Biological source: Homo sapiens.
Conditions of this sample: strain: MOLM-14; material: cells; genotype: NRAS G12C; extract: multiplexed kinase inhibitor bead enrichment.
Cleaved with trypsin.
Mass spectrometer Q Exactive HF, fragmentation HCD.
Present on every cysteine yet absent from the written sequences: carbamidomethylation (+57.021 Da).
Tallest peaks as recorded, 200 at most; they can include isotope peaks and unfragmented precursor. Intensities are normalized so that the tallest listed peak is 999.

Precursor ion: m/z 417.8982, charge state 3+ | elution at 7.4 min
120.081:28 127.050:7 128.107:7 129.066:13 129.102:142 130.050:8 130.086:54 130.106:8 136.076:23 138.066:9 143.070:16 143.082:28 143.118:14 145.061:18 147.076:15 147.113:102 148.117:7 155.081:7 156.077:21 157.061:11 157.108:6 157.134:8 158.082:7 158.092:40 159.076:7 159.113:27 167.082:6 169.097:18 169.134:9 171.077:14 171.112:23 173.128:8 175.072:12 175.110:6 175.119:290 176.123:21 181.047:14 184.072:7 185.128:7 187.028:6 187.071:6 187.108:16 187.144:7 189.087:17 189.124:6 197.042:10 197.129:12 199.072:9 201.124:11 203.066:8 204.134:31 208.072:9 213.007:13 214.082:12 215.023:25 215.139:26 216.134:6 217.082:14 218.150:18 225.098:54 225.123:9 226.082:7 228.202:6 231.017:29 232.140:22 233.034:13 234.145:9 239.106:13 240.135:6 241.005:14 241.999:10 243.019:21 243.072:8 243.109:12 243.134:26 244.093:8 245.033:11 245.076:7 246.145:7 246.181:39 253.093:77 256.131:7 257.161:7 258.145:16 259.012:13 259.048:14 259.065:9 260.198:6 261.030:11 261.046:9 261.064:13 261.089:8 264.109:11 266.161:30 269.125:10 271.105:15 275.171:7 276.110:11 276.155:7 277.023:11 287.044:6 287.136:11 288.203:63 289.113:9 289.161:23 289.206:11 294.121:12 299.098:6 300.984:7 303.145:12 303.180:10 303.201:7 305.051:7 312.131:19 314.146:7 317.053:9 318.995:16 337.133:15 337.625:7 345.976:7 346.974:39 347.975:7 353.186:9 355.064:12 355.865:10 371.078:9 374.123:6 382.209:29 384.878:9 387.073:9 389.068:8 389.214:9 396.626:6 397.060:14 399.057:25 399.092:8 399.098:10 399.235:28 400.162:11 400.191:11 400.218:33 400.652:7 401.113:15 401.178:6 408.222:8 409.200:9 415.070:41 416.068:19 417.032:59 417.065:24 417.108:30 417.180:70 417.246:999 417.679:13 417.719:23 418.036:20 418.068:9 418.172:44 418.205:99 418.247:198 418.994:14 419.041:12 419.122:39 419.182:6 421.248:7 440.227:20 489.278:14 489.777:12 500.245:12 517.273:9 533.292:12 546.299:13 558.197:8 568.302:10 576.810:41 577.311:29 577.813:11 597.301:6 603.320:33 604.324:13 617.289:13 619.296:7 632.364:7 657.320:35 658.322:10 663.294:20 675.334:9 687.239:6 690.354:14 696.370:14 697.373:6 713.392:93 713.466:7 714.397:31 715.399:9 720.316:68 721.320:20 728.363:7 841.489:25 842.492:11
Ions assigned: 129.102 y_1-H2O | 147.113 y_1 | 713.392 y_6 | 130.086 y_1-NH3 | 576.810 y_10(2+) | 714.397 y_6 isotope | 577.311 y_10(2+) isotope | 159.113 a_2 | 841.489 y_7 | 169.097 b_2-H2O | 187.108 b_2 | 258.145 y_2-NH3 | 696.370 y_6-NH3 | 500.245 y_4-NH3 | 533.292 y_9(2+) | 842.492 y_7 isotope | 577.813 y_10(2+) 2nd isotope | 568.302 y_10-NH3(2+) | 355.865 y_9(3+) | 384.878 y_10(3+) | 715.399 y_6 2nd isotope | 389.214 y_3 | 517.273 y_4 | 130.106 y_1-H2O isotope | 275.171 y_2 | 246.145 a_3 | 256.131 b_3-H2O | 257.161 y_2-H2O | 148.117 y_1 isotope | 421.248 y_7(2+) | 697.373 y_6-NH3 isotope
Candidates:
#1 VSSHKPVQNQK - secure
Mods: none
Molecular formula: C53H90N18O17
Share of listed intensity explained: 15%
Bonds covered: 8 of 10
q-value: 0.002
Observed mass: 1250.673 Da